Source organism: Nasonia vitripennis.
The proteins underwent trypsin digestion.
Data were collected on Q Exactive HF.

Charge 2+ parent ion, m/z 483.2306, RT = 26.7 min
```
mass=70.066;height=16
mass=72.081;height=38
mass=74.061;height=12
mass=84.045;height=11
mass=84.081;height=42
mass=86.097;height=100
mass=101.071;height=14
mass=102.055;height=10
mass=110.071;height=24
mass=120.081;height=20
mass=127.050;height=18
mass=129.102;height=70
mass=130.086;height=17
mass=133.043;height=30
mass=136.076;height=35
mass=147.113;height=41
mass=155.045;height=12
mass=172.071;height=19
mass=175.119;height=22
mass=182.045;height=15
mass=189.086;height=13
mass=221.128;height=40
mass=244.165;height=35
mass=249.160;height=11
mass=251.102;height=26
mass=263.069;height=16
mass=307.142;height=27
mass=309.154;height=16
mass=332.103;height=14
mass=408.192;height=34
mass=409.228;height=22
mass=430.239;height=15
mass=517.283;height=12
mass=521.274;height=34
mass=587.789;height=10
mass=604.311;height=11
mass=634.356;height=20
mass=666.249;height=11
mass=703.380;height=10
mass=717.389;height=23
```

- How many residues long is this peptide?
  It contains 8 residues.

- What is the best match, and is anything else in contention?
  GNC(+57.02)LLTC(+57.02)K 0.99

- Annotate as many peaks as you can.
  74.061 imm T, 84.081 imm K-NH3, 86.097 imm L/I, 129.102 y_1-H2O, 130.086 y_1-NH3, 133.043 imm C(cam), 147.113 y_1, 155.045 b_2-NH3, 172.071 b_2, 307.142 y_2, 332.103 b_3, 408.192 y_3, 521.274 y_4, 634.356 y_5

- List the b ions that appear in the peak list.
  b2 and b3.